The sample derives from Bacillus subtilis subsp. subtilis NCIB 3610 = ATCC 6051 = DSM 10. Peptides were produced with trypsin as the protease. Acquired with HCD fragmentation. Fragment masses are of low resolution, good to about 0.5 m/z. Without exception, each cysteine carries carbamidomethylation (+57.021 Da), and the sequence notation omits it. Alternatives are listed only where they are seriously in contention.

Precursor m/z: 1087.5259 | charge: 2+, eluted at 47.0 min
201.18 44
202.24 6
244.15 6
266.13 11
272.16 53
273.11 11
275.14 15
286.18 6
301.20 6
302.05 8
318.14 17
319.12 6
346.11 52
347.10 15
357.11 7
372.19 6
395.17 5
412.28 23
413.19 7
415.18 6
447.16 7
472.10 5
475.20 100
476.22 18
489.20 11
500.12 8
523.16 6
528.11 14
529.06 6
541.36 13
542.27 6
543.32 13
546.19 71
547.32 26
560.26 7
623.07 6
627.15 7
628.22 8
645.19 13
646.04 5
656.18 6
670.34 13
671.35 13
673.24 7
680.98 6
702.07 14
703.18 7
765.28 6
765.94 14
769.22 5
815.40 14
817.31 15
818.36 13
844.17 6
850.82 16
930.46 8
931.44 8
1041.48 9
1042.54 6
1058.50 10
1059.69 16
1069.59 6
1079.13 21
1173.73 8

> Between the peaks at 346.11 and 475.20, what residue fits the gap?
That is a gap of 129.09, so it matches glutamate (E) (residue mass 129.04).

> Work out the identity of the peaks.
412.28 y3 +HKK | 541.36 y4 +E | 670.34 y5 +E | 817.31 y6 +F | 1058.50 y8 +QL | 765.28 y13^2+ | 346.11 b3 +[-17.0265]-QYA | 475.20 b4 +E | 546.19 b5 +A | 645.19 b6 +V | 815.40 b8 +GL | 395.17 y3-NH3 | 1041.48 y8-NH3 | 671.35 y11-H2O^2+ | 528.11 b5-H2O | 627.15 b6-H2O | 628.22 b6-NH3 | 318.14 a3 | 447.16 a4 | 275.14 y2 or b2 | 413.19 y3 isotope | 476.22 b4 isotope | 529.06 b5-H2O isotope | 542.27 y4 isotope | 547.32 b5 isotope | 646.04 b6 isotope | 1042.54 y8-NH3 isotope

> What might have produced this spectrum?
[-17.0265]-QYAEAVGLDADQLFEEHKK
Certainty: 0.99

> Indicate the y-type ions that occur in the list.
y3, y4, y5, y6, y8 and y13.

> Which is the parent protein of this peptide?
Uncharacterized membrane protein YmfM (ymfM, O31771), residues 40 to 58; number of other genes with the same peptide: 1.

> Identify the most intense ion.
The ion b4 gives the peak at m/z 475.20; it corresponds to the first 4 residues (QYAE), charge 1+.